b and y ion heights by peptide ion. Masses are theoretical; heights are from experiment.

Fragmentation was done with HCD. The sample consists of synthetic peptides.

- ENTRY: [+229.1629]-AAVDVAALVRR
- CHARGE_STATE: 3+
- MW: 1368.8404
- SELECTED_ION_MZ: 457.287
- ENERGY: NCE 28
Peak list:
175.119 Th / 28 = y1
272.190 Th / 4 = y4^2+
301.207 Th / 4 = b1
307.708 Th / 9 = y5^2+
331.220 Th / 3 = y2
343.227 Th / 9 = y6^2+
372.244 Th / 9 = b2
392.761 Th / 93 = y7^2+
430.288 Th / 8 = y3
450.275 Th / 2 = y8^2+
471.313 Th / 10 = b3
499.809 Th / 2 = y9^2+
535.327 Th / 6 = y10^2+
543.373 Th / 7 = y4
586.340 Th / 100 = b4
598.372 Th / 29 = b10^2+
614.410 Th / 11 = y5
685.408 Th / 27 = b5
756.445 Th / 11 = b6
784.515 Th / 1 = y7
827.482 Th / 12 = b7
899.542 Th / 1 = y8
940.567 Th / 3 = b8
1039.635 Th / 1 = b9

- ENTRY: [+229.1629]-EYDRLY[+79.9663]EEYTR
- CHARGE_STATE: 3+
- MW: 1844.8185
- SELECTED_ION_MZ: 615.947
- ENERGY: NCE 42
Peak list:
175.119 Th / 100 = y1
276.167 Th / 20 = y2
359.213 Th / 40 = b1
397.206 Th / 30 = b4^2+
439.230 Th / 38 = y3
453.748 Th / 11 = b5^2+
522.276 Th / 25 = b2
568.273 Th / 29 = y4
575.263 Th / 17 = b6^2+
605.269 Th / 31 = y8^2+
637.303 Th / 55 = b3
639.784 Th / 27 = b7^2+
662.782 Th / 4 = y9^2+
697.315 Th / 32 = y5
704.305 Th / 44 = b8^2+
744.314 Th / 13 = y10^2+
836.361 Th / 8 = b10^2+
940.345 Th / 23 = y6
1053.429 Th / 12 = y7

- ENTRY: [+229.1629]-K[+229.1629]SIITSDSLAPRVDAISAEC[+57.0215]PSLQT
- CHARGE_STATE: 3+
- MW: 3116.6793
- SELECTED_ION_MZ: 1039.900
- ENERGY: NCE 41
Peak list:
120.066 Th / 16 = y1
248.124 Th / 20 = y2
294.218 Th / 10 = b1^2+
337.734 Th / 27 = b2^2+
394.276 Th / 49 = b3^2+
450.818 Th / 38 = b4^2+
501.342 Th / 19 = b5^2+
544.858 Th / 11 = b6^2+
545.293 Th / 10 = y5
587.428 Th / 74 = b1
602.371 Th / 94 = b7^2+
645.887 Th / 68 = b8^2+
674.460 Th / 39 = b2
702.429 Th / 34 = b9^2+
737.948 Th / 62 = b10^2+
787.544 Th / 37 = b3
864.525 Th / 13 = b12^2+
900.628 Th / 30 = b4
971.572 Th / 100 = b14^2+
1001.676 Th / 10 = b5
1007.091 Th / 28 = b15^2+
1063.633 Th / 13 = b16^2+
1107.149 Th / 29 = b17^2+
1142.667 Th / 19 = b18^2+
1203.735 Th / 63 = b7
1207.189 Th / 41 = b19^2+
1287.204 Th / 8 = b20^2+
1290.767 Th / 12 = b8
1403.851 Th / 16 = b9
1474.888 Th / 12 = b10

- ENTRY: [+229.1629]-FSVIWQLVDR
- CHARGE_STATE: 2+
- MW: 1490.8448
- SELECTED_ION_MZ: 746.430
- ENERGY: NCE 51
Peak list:
175.119 Th / 89 = y1
290.146 Th / 9 = y2
377.239 Th / 44 = b1
389.214 Th / 5 = y3
464.271 Th / 100 = b2
502.298 Th / 5 = y4
563.339 Th / 83 = b3
630.357 Th / 2 = y5
676.423 Th / 40 = b4
816.436 Th / 3 = y6
862.502 Th / 3 = b5
929.520 Th / 1 = y7

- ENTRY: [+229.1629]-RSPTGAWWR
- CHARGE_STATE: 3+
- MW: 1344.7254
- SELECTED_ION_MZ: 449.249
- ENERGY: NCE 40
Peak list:
175.119 Th / 100 = y1
193.639 Th / 62 = b1^2+
237.155 Th / 9 = b2^2+
336.206 Th / 4 = b4^2+
361.198 Th / 41 = y2
364.716 Th / 22 = b5^2+
400.235 Th / 33 = b6^2+
473.303 Th / 3 = b2
493.274 Th / 12 = b7^2+
547.278 Th / 43 = y3
586.314 Th / 4 = b8^2+
618.315 Th / 22 = y4
675.336 Th / 73 = y5
728.425 Th / 13 = b5
776.384 Th / 29 = y6
799.462 Th / 30 = b6
873.437 Th / 27 = y7
960.469 Th / 13 = y8
985.542 Th / 5 = b7

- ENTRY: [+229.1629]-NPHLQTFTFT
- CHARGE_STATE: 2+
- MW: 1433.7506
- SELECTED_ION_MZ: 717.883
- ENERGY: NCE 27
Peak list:
267.134 Th / 19 = y2
344.213 Th / 25 = b1
368.182 Th / 6 = y3
410.237 Th / 75 = b5^2+
441.266 Th / 3 = b2
460.761 Th / 81 = b6^2+
515.250 Th / 6 = y4
534.295 Th / 62 = b7^2+
578.325 Th / 56 = b3
584.819 Th / 100 = b8^2+
616.298 Th / 6 = y5
658.353 Th / 19 = b9^2+
691.409 Th / 62 = b4
744.356 Th / 6 = y6
819.467 Th / 50 = b5
920.515 Th / 19 = b6
1067.583 Th / 16 = b7
1091.552 Th / 6 = y9
1168.631 Th / 9 = b8

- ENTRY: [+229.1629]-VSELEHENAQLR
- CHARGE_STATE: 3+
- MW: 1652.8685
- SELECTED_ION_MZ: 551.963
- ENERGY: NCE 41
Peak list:
175.119 Th / 29 = y1
288.203 Th / 6 = y2
329.239 Th / 21 = b1
416.262 Th / 24 = y3
434.225 Th / 9 = y7^2+
462.753 Th / 14 = b6^2+
487.299 Th / 17 = y4
527.274 Th / 9 = b7^2+
545.313 Th / 100 = b3
584.296 Th / 14 = b8^2+
601.342 Th / 45 = y5
619.810 Th / 4 = y10^2+
658.397 Th / 47 = b4
730.384 Th / 53 = y6
787.440 Th / 55 = b5
867.443 Th / 16 = y7
996.486 Th / 5 = y8
1109.570 Th / 1 = y9
1325.644 Th / 1 = y11

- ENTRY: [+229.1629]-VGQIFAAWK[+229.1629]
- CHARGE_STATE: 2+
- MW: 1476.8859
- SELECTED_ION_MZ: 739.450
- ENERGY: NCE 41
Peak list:
329.239 Th / 39 = b1
376.276 Th / 58 = y1
386.260 Th / 32 = b2
514.319 Th / 100 = b3
562.355 Th / 51 = y2
627.403 Th / 49 = b4
633.392 Th / 38 = y3
704.429 Th / 30 = y4
774.471 Th / 49 = b5
845.508 Th / 47 = b6
851.498 Th / 32 = y5
916.545 Th / 30 = b7
964.582 Th / 10 = y6
1092.640 Th / 2 = y7
1102.625 Th / 4 = b8
1149.662 Th / 12 = y8

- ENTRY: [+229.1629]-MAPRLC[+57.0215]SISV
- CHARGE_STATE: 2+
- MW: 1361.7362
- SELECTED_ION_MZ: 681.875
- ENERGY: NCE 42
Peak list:
118.086 Th / 12 = y1
205.118 Th / 40 = y2
361.211 Th / 55 = b1
399.747 Th / 4 = b5^2+
432.248 Th / 100 = b2
479.762 Th / 13 = b6^2+
523.278 Th / 29 = b7^2+
529.301 Th / 5 = b3
579.820 Th / 10 = b8^2+
623.336 Th / 14 = b9^2+
931.503 Th / 19 = y8
1002.540 Th / 20 = y9
1045.548 Th / 5 = b7

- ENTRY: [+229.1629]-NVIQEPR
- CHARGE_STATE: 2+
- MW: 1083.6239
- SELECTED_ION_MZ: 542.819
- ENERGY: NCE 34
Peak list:
175.119 Th / 15 = y1
272.172 Th / 100 = y2
344.213 Th / 9 = b1
443.282 Th / 16 = b2
529.273 Th / 2 = y4
556.366 Th / 17 = b3
642.357 Th / 5 = y5
684.424 Th / 20 = b4
741.425 Th / 2 = y6
813.467 Th / 56 = b5

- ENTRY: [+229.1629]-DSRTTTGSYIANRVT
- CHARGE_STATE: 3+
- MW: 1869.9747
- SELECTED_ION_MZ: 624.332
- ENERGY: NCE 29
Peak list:
120.066 Th / 7 = y1
219.134 Th / 3 = y2
294.669 Th / 17 = b3^2+
345.197 Th / 76 = b1
395.716 Th / 7 = b5^2+
446.240 Th / 7 = b6^2+
474.751 Th / 3 = b7^2+
489.278 Th / 10 = y4
518.267 Th / 14 = b8^2+
560.315 Th / 41 = y5
599.799 Th / 45 = b9^2+
642.333 Th / 10 = y12^2+
656.341 Th / 52 = b10^2+
673.399 Th / 24 = y6
691.859 Th / 38 = b11^2+
748.881 Th / 17 = b12^2+
763.900 Th / 100 = y14^2+
836.462 Th / 14 = y7
923.495 Th / 7 = y8
980.516 Th / 10 = y9
1081.564 Th / 3 = y10
1283.659 Th / 3 = y12

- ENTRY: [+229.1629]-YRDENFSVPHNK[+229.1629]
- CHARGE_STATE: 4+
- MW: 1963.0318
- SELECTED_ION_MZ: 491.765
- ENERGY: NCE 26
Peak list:
362.719 Th / 35 = y4^2+
376.276 Th / 18 = y1
490.319 Th / 65 = y2
530.262 Th / 12 = b11^3+
571.277 Th / 24 = b7^2+
620.812 Th / 100 = b8^2+
627.378 Th / 12 = y3
669.338 Th / 6 = b9^2+

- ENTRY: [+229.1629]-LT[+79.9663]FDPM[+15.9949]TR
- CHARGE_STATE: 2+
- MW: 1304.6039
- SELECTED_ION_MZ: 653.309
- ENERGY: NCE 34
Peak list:
175.119 Th / 12 = y1
276.167 Th / 4 = y2
343.254 Th / 19 = b1
520.255 Th / 100 = y4
524.268 Th / 6 = b2
635.282 Th / 1 = y5
671.337 Th / 1 = b3
782.350 Th / 7 = y6
786.364 Th / 38 = b4

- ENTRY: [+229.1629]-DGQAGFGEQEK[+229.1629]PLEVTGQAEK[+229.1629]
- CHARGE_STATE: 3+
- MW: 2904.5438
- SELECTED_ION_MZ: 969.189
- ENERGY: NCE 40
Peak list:
345.197 Th / 83 = b1
376.276 Th / 99 = y1
402.219 Th / 40 = b2
505.318 Th / 44 = y2
530.277 Th / 100 = b3
576.355 Th / 54 = y3
601.314 Th / 54 = b4
658.336 Th / 59 = b5
704.414 Th / 14 = y4
761.435 Th / 50 = y5
803.417 Th / 40 = b11^2+
805.404 Th / 38 = b6
829.498 Th / 9 = y11^2+
851.944 Th / 7 = b12^2+
862.483 Th / 61 = y6
908.486 Th / 10 = b13^2+
958.049 Th / 3 = y13^2+
961.552 Th / 29 = y7
973.007 Th / 22 = b14^2+
991.468 Th / 40 = b8
1022.570 Th / 5 = y14^2+
1051.081 Th / 3 = y15^2+
1073.065 Th / 1 = b16^2+
1090.594 Th / 16 = y8
1119.527 Th / 26 = b9
1153.126 Th / 2 = y17^2+
1165.605 Th / 3 = b18^2+
1203.678 Th / 7 = y9
1248.569 Th / 36 = b10
1281.184 Th / 1 = y20^2+
1300.731 Th / 49 = y10
1605.827 Th / 4 = b11
1945.007 Th / 2 = b14